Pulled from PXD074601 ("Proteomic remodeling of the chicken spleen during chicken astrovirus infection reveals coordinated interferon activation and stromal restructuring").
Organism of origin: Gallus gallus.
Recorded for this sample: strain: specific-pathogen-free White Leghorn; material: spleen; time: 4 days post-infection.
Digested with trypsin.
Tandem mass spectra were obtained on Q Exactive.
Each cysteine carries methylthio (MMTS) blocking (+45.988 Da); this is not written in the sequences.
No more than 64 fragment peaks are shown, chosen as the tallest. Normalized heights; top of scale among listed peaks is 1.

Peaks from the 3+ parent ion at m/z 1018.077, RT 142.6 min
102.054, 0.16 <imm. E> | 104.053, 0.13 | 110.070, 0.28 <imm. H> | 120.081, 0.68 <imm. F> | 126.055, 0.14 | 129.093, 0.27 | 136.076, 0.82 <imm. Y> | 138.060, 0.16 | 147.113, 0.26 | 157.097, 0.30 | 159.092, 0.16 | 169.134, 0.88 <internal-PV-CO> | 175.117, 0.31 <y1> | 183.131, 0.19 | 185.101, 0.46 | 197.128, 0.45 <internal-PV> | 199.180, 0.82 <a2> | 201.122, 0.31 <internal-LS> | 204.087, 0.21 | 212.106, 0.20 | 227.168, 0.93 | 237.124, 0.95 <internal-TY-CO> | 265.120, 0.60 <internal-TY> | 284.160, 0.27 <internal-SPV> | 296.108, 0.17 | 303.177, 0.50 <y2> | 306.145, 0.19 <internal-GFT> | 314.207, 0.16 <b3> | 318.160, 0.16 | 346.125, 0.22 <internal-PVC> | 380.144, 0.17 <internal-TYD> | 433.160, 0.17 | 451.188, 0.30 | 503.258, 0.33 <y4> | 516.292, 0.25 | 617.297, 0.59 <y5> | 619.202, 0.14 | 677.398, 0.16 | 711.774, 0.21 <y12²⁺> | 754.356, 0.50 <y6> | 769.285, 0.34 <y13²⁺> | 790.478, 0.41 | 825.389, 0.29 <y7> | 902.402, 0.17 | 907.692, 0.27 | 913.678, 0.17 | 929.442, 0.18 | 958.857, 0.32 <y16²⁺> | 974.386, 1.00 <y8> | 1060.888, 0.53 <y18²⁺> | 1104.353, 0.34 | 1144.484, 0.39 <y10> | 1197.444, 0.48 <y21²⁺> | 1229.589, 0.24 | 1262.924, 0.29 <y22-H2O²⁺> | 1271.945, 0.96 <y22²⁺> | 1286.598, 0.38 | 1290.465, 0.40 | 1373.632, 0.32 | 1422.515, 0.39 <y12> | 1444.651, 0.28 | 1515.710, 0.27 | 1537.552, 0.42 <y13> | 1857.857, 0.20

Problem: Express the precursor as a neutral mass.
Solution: From (m/z − 1.00728) × 3 we get 3051.209 Da.

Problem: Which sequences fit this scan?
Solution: ILSPVCGTDGFTYDN(+0.98)ECGICAHNAEQR, probability 0.99

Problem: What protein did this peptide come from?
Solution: Ovoinhibitor (SPINK5, P10184), residues 224 to 250.

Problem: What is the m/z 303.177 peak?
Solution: mz=303.177; ion=y2; description=the last 2 residues (QR), charge 1+

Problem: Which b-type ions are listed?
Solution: b3.

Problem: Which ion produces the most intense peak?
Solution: m/z 974.386, ion y8, the last 8 residues (CAHNAEQR), charge 1+.